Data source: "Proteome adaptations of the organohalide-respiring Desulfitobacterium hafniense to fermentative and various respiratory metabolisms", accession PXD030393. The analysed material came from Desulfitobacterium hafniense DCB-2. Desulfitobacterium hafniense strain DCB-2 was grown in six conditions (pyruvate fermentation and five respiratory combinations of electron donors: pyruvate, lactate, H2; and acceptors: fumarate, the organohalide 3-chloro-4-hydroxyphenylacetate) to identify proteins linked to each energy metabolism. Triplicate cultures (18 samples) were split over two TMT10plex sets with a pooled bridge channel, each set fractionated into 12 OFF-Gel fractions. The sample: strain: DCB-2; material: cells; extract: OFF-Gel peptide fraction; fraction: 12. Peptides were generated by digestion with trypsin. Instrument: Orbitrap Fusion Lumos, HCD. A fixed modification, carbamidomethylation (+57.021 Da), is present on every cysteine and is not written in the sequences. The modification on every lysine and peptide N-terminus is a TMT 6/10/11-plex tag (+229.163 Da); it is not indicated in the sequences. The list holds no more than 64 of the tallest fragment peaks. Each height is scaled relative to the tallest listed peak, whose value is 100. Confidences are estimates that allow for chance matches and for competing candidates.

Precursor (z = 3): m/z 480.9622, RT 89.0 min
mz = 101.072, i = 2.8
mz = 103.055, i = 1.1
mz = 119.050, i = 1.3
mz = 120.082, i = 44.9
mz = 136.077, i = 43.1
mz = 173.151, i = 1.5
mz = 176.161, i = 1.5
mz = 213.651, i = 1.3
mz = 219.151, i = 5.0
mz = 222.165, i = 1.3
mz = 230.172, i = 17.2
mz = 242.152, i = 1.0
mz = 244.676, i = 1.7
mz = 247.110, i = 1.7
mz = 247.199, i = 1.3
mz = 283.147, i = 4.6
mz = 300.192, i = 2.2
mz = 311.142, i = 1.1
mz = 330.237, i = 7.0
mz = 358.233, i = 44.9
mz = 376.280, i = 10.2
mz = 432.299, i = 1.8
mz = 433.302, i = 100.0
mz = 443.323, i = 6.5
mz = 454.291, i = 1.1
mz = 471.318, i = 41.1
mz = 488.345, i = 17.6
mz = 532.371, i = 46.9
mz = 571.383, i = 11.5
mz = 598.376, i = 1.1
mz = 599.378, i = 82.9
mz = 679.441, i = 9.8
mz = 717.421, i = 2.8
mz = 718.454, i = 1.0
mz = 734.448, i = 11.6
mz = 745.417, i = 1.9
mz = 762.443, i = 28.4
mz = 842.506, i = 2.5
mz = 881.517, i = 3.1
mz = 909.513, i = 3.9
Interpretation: QLQYFVGK - very high
Modifications: only the fixed ones
Theoretical neutral mass: 1439.8542 Da
Matched intensity: 92%
Backbone bonds with an ion: 7 of 7
Source protein: PRC-barrel domain-containing protein (Dhaf_3061, B8G023)
Location: 217-224
Organism: Desulfitobacterium hafniense
Peak labels: imm Q (101.072) | imm F (120.082) | imm Y (136.077) | cleaved tag (230.172) | int LQ (242.152) | int YF-CO (283.147) | int YF (311.142) | a1 (330.237) | b1 (358.233) | y1 (376.280) | y2 (433.302) | a2 (443.323) | b2-NH3 (454.291) | b2 (471.318) | y3 (532.371) | a3 (571.383) | b3 (599.378) | y4 (679.441) | a4 (734.448) | b4-NH3 (745.417) | b4 (762.443) | y5 (842.506) | a5 (881.517) | b5 (909.513)